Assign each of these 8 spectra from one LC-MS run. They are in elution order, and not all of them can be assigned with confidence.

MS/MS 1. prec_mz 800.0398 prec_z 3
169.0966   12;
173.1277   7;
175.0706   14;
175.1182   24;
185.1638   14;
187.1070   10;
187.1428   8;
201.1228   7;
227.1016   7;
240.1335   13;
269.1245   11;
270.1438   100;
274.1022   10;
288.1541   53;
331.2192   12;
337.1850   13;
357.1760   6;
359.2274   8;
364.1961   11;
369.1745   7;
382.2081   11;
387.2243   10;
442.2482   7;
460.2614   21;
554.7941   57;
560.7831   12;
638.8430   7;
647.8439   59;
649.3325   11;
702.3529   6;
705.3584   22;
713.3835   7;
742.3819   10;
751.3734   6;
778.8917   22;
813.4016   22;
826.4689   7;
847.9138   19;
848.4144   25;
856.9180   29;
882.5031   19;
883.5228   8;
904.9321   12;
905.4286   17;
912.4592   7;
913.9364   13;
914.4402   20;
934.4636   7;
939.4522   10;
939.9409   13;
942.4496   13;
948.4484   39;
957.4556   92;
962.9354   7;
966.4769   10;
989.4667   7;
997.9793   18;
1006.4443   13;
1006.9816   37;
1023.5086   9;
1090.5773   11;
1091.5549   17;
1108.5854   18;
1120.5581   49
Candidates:
1) SSIVSNSS[+79.9663]FDSVPVSLHDERR | 95%
Chemical formula: C97H157N30O39P; Matched intensity: 63%; Residues whose order the peaks leave open: N6-S8, S11-V12, P13-V14, S15-D18
Matched peaks: 175.12 [y1 +R] | 331.22 [y2 +R] | 460.26 [y3 +E] | 912.46 [y7] | 1108.59 [y9 +PV] | 554.79 [y9++] | 647.84 [y11++ +SV] | 705.36 [y12++ +D] | 778.89 [y13++ +F] | 962.94 [y16++ +NSS[+79.9663]] | 1006.44 [y17++ +S] | 175.07 [b2 +SS] | 288.15 [b3 +I] | 387.22 [b4 +V] | 442.25 [y3-H2O] | 1090.58 [y9-H2O] | 1091.55 [y9-NH3] | 638.84 [y11-H2O++] | 813.40 [y14-H3PO4++] | 856.92 [y15-H3PO4++] | 913.94 [y16-H3PO4++] | 957.46 [y17-H3PO4++] | 1006.98 [y18-H3PO4++] | 270.14 [b3-H2O] | 359.23 [a4] | 169.10 [internal-VS-H2O] | 173.13 [internal-SI-CO] | 187.11 [internal-VS] | 201.12 [internal-SI] | 649.33 [internal-PVSLHD] | 914.44 [y16-H3PO4++ M+1]

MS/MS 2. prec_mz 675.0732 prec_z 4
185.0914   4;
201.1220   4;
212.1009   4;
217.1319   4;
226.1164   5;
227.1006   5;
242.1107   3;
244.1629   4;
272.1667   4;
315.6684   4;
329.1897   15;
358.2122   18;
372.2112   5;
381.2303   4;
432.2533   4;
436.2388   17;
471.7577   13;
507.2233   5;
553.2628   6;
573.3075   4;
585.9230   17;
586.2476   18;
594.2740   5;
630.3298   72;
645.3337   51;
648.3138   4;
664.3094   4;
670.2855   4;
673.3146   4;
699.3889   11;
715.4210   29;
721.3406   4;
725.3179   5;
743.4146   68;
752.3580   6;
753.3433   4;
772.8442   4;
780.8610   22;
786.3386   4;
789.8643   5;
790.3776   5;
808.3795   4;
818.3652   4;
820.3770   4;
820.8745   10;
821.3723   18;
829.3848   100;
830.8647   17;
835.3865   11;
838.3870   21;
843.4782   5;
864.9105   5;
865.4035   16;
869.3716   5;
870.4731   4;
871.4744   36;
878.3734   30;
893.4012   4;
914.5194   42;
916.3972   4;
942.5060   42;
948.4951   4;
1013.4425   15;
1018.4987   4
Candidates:
1) TARPFGIQAPGGTSQMERS[+79.9663]PMLER | 80%
2) TARPFGIQAPGGTS[+79.9663]QMERSPMLER | 15%
Matched peaks (best match): 645.33 [y5] | 878.37 [y15++] | 585.92 [y15+++] | 329.19 [b3 +TAR] | 573.31 [b5 +PF] | 630.33 [b6 +G] | 315.67 [b6++] | 743.41 [b7 +I] | 372.21 [b7++] | 871.47 [b8 +Q] | 436.24 [b8++] | 942.51 [b9 +A] | 471.76 [b9++] | 865.40 [b17++] | 673.31 [y11-H3PO4++] | 752.36 [y13-H3PO4++] | 780.86 [y14-H3PO4++] | 829.38 [y15-H3PO4++] | 869.37 [y15-H2O++] | 864.91 [y16-H3PO4++] | 715.42 [a7] | 843.48 [a8] | 212.10 [internal-PGG] | 226.12 [internal-APG]

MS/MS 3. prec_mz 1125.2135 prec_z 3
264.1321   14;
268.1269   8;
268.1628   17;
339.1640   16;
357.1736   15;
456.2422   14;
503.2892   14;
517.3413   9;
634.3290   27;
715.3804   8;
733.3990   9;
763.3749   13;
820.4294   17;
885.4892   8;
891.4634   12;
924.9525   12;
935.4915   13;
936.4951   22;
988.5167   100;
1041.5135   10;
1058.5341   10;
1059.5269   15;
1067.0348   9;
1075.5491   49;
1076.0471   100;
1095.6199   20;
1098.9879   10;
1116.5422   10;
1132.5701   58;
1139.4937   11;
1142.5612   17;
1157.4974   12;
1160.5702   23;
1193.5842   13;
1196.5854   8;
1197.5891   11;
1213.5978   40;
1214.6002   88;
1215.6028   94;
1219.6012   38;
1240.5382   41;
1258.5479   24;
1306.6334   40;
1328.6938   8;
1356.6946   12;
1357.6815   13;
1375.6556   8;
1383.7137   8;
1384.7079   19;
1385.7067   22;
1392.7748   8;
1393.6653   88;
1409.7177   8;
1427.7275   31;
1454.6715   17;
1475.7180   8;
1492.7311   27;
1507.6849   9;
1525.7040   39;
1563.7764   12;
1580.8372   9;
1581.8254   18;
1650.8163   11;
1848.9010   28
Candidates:
1) KLS[+79.9663]TTGSSDSITPVAPTSAVSSSGSPASVMTNIR | 25%
2) KLSTTGS[+79.9663]SDSITPVAPTSAVSSSGSPASVMTNIR | 20%
3) KLSTTGSS[+79.9663]DSITPVAPTSAVSSSGSPASVMTNIR | 20%
4) KLST[+79.9663]TGSSDSITPVAPTSAVSSSGSPASVMTNIR | 15%
Matched peaks (best match): 503.29 [y4] | 634.33 [y5 +M] | 733.40 [y6 +V] | 820.43 [y7 +S] | 891.46 [y8 +A] | 988.52 [y9 +P] | 1075.55 [y10 +S] | 1132.57 [y11 +G] | 1219.60 [y12 +S] | 1306.63 [y13 +S] | 1393.67 [y14 +S] | 1492.73 [y15 +V] | 1563.78 [y16 +A] | 1848.90 [y19 +PTS] | 924.95 [y19++] | 1058.53 [y22++ +PVA] | 1157.50 [b11] | 1258.55 [b12 +T] | 1454.67 [b14 +PV] | 1525.70 [b15 +A] | 715.38 [y6-H2O] | 1375.66 [y14-H2O] | 1475.72 [y15-NH3] | 1059.53 [b11-H3PO4] | 1139.49 [b11-H2O] | 1160.57 [b12-H3PO4] | 1240.54 [b12-H2O] | 1356.69 [b14-H3PO4] | 1427.73 [b15-H3PO4] | 1507.68 [b15-H2O] | 268.16 [internal-PVA] | 357.17 [internal-APTS] | 456.24 [internal-PTSAV]

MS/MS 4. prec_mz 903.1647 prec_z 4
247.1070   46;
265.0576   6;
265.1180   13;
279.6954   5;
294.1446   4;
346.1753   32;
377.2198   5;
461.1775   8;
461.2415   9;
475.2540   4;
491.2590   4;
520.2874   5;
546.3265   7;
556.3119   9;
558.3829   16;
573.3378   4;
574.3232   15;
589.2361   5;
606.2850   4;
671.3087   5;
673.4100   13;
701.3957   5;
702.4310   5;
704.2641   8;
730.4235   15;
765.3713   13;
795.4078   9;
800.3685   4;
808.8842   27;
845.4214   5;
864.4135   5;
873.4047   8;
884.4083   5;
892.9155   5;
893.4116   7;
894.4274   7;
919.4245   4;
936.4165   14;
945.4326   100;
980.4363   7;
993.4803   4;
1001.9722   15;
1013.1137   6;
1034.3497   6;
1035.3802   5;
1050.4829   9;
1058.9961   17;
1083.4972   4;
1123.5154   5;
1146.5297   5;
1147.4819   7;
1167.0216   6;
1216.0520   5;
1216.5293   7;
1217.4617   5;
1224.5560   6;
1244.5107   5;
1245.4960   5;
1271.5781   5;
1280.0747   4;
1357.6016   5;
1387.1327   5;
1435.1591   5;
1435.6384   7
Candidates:
1) YTVPLPS[+79.9663]PVQDSENLSGESGSFYEGTDDKVRR | 85%
Chemical formula: C152H234N41O59P; Matched intensity: 72%; Residues whose order the peaks leave open: Y1-T2, V3-P4, S7-Q10, S16-G17, G20-D27, K29-R32
Matched peaks: 558.38 [y4] | 279.70 [y4++] | 673.41 [y5 +D] | 765.37 [y13++] | 808.88 [y14++ +S] | 873.40 [y15++ +E] | 945.43 [y17++ +SG] | 1001.97 [y18++ +L] | 1059.00 [y19++ +N] | 1123.52 [y20++ +E] | 1167.02 [y21++ +S] | 1224.56 [y22++ +D] | 980.44 [y26+++] | 1050.48 [y28+++ +LP] | 265.12 [b2 +YT] | 461.24 [b4 +VP] | 574.32 [b5 +L] | 800.37 [y14-NH3++] | 864.41 [y15-H2O++] | 892.92 [y16-H2O++] | 893.41 [y16-NH3++] | 936.42 [y17-H2O++] | 1216.05 [y22-NH3++] | 1280.07 [y23-NH3++] | 247.11 [b2-H2O] | 346.18 [b3-H2O] | 556.31 [b5-H2O] | 546.33 [a5] | 265.06 [internal-PS[+79.9663]] | 461.18 [internal-PS[+79.9663]PV] | 589.24 [internal-PS[+79.9663]PVQ] | 704.26 [internal-PS[+79.9663]PVQD]

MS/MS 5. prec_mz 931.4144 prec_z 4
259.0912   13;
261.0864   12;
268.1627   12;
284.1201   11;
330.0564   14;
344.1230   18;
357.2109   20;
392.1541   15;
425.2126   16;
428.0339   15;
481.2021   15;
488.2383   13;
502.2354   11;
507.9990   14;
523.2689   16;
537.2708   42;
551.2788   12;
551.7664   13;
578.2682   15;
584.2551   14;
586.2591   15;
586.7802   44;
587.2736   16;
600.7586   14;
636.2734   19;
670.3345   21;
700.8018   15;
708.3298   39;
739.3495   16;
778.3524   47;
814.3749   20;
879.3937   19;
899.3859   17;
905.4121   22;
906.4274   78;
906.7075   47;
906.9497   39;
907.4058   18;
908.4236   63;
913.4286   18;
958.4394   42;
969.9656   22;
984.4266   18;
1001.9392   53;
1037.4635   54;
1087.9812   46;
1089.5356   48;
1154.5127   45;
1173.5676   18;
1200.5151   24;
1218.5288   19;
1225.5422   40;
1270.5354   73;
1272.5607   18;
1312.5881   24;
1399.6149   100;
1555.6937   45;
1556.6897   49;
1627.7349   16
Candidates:
1) EPGSGAARQS[+79.9663]PVAMETASTGMAGVSSAMDHTFSTTSK | 85%
2) EPGS[+79.9663]GAARQSPVAMETASTGMAGVSSAMDHTFSTTSK | 5%
Chemical formula: C148H241N44O60PS3; Matched intensity: 52%; Residues whose order the peaks leave open: E1-G3, S4-E15, T19-G20, M21-A22, G23-V24, M28-T31, S33-K37
Matched peaks (best match): 523.27 [y5] | 670.33 [y6 +F] | 1154.51 [y10] | 1225.54 [y11 +A] | 1312.59 [y12 +S] | 1399.61 [y13 +S] | 1555.69 [y15 +GV] | 778.35 [y15++] | 879.39 [y17++ +MA] | 958.44 [y19++ +TG] | 1001.94 [y20++ +S] | 1037.46 [y21++ +A] | 1087.98 [y22++ +T] | 284.12 [b3 +EPG] | 899.39 [y18-NH3++] | 1627.73 [y33-H3PO4++] | 481.20 [b6-H2O] | 708.33 [b8-H2O] | 1200.52 [b12-NH3] | 600.76 [b12-NH3++] | 1270.54 [b13-H2O] | 636.27 [b13-NH3++] | 261.09 [internal-ME] | 268.16 [internal-PVA] | 1556.69 [y15 M+1]

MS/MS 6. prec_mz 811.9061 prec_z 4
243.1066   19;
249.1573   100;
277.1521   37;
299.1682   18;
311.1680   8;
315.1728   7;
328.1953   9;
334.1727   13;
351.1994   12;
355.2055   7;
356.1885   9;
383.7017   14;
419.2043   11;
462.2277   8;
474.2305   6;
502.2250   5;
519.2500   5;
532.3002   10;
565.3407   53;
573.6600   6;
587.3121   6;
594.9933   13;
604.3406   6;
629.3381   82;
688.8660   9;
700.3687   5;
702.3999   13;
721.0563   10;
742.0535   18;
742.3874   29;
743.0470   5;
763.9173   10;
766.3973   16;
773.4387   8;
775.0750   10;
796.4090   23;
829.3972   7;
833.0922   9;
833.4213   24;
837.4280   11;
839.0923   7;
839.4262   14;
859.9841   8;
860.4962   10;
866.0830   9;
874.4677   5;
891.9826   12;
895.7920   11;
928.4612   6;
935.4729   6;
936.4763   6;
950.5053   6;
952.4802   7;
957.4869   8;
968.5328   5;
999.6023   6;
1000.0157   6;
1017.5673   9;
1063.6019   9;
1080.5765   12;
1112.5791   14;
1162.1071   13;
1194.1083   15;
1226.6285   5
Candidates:
1) YLGQGLQYGS[+79.9663]VTDLRHPTDLLAHPLPM[+15.9949]R | 90%
2) YLGQGLQYGSVT[+79.9663]DLRHPTDLLAHPLPM[+15.9949]R | 10%
Chemical formula: C141H223N40O44PS; Matched intensity: 66%; Residues whose order the peaks leave open: Y1-L2, L6-V11, T12-D13, L14-H16, P17-D19, P24-L25, P26-R28
Matched peaks (best match): 419.20 [y3 +PM[+15.9949]R] | 629.34 [y5 +PL] | 315.17 [y5++] | 766.40 [y6 +H] | 383.70 [y6++] | 837.43 [y7 +A] | 950.51 [y8 +L] | 1063.60 [y9 +L] | 532.30 [y9++] | 355.21 [y9+++] | 688.87 [y12++ +PTD] | 891.98 [y15++ +LRH] | 594.99 [y15+++] | 1000.02 [y17++ +TD] | 928.46 [y24+++] | 277.15 [b2 +YL] | 334.17 [b3 +G] | 462.23 [b4 +Q] | 519.25 [b5 +G] | 565.34 [y5-CH4SO] | 702.40 [y6-CH4SO] | 773.44 [y7-CH4SO] | 999.60 [y9-CH4SO] | 859.98 [y15-CH4SO++] | 1112.58 [y20-H3PO4++] | 1194.11 [y21-H3PO4++] | 502.23 [b5-NH3] | 742.39 [b7-H2O] | 249.16 [a2] | 243.11 [internal-GQG] | 299.17 [internal-LGQ] | 356.19 [internal-LGQG]

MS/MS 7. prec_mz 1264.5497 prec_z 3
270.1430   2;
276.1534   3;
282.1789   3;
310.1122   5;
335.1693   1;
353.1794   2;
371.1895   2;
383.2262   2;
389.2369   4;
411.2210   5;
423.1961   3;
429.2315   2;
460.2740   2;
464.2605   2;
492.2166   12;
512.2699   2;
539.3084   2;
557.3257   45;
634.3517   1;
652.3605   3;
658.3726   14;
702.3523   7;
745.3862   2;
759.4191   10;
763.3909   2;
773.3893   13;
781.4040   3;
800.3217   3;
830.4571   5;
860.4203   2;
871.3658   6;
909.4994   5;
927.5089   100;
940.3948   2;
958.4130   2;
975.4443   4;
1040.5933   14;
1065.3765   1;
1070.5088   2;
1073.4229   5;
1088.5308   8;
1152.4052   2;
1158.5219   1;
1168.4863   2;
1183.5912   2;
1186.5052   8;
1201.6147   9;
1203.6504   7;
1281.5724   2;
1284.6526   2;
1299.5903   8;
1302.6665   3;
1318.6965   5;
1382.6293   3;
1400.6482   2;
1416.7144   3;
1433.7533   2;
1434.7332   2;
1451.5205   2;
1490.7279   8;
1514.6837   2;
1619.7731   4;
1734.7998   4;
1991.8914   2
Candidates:
1) GHDLS[+79.9663]PLASDILTNTS[+79.9663]GSMDEGDDYLPATTPALEK | 40%
2) GHDLS[+79.9663]PLASDILTNTSGS[+79.9663]MDEGDDYLPATTPALEK | 40%
3) GHDLS[+79.9663]PLASDILTNT[+79.9663]SGSMDEGDDYLPATTPALEK | 15%
Matched peaks (best match): 276.15 [y2 +EK] | 389.24 [y3 +L] | 460.27 [y4 +A] | 557.33 [y5 +P] | 658.37 [y6 +T] | 759.42 [y7 +T] | 830.46 [y8 +A] | 927.51 [y9 +P] | 464.26 [y9++] | 1040.59 [y10 +L] | 1203.65 [y11 +Y] | 1490.73 [y14 +GDD] | 1619.77 [y15 +E] | 1734.80 [y16 +D] | 310.11 [b3 +GHD] | 423.20 [b4 +L] | 800.32 [b7 +S[+79.9663]PL] | 871.37 [b8 +A] | 1073.42 [b10 +SD] | 1186.51 [b11 +I] | 1299.59 [b12 +L] | 1400.65 [b13 +T] | 1514.68 [b14 +N] | 909.50 [y9-H2O] | 1991.89 [y19-H2O] | 492.22 [b5-H3PO4] | 702.35 [b7-H3PO4] | 773.39 [b8-H3PO4] | 860.42 [b9-H3PO4] | 940.39 [b9-H2O] | 975.44 [b10-H3PO4] | 1088.53 [b11-H3PO4] | 1168.49 [b11-H2O] | 1201.61 [b12-H3PO4] | 1281.57 [b12-H2O] | 1302.67 [b13-H3PO4] | 1382.63 [b13-H2O] | 1416.71 [b14-H3PO4] | 270.14 [internal-PAT] | 282.18 [internal-PLA] | 371.19 [internal-PATT] | 383.23 [internal-LPAT] | 411.22 [internal-PALE] | 429.23 [internal-SDIL]

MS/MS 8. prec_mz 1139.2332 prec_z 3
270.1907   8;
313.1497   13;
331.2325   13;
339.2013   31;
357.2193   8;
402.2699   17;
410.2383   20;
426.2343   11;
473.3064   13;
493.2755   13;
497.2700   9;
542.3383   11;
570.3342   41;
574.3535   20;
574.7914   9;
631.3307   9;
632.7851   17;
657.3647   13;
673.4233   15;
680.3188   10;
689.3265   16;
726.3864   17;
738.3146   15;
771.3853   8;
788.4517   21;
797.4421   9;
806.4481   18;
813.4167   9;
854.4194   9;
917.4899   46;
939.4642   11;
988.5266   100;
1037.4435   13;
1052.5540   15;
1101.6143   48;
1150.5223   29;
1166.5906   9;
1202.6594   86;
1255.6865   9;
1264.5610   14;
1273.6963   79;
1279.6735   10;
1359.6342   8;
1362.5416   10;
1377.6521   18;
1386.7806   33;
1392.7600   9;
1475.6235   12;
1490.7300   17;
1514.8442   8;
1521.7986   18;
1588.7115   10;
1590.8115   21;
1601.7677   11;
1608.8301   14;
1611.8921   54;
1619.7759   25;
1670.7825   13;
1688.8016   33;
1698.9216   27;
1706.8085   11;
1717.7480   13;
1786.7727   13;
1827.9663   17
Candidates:
1) RLSNVSS[+79.9663]SGS[+79.9663]INLLESPQLATLAEDVTAALAK | 55%
2) RLSNVSSS[+79.9663]GS[+79.9663]INLLESPQLATLAEDVTAALAK | 35%
Matched peaks (best match): 331.23 [y3 +LAK] | 402.27 [y4 +A] | 473.31 [y5 +A] | 574.35 [y6 +T] | 673.42 [y7 +V] | 788.45 [y8 +D] | 917.49 [y9 +E] | 988.53 [y10 +A] | 1101.61 [y11 +L] | 1202.66 [y12 +T] | 1273.70 [y13 +A] | 1386.78 [y14 +L] | 1514.84 [y15 +Q] | 1611.89 [y16 +P] | 806.45 [y16++] | 1698.92 [y17 +S] | 1827.97 [y18 +E] | 270.19 [b2 +RL] | 357.22 [b3 +S] | 570.33 [b5 +NV] | 657.36 [b6 +S] | 1362.54 [b12] | 1475.62 [b13 +L] | 738.31 [b13++] | 1588.71 [b14 +L] | 1717.75 [b15 +E] | 1255.69 [y13-H2O] | 797.44 [y16-H2O++] | 726.39 [b7-H3PO4] | 813.42 [b8-H3PO4] | 1037.44 [b10-H3PO4] | 1150.52 [b11-H3PO4] | 1264.56 [b12-H3PO4] | 632.79 [b12-H3PO4++] | 1377.65 [b13-H3PO4] | 689.33 [b13-H3PO4++] | 1490.73 [b14-H3PO4] | 1619.78 [b15-H3PO4] | 1706.81 [b16-H3PO4] | 1786.77 [b16-H2O] | 542.34 [a5] | 313.15 [internal-SPQ] | 339.20 [internal-PQL] | 410.24 [internal-PQLA] | 426.23 [internal-SPQL]

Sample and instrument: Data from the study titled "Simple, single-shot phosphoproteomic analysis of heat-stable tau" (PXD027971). The study's record names Macaca mulatta and Rattus norvegicus. Experimental condition: material: dorsolateral prefrontal cortex; time: 25.3 years of age; age group: aged; extract: heat-stable fraction, TiO2 phosphopeptide enrichment. The proteins were cleaved with trypsin. The experiment used Q Exactive as its mass spectrometer.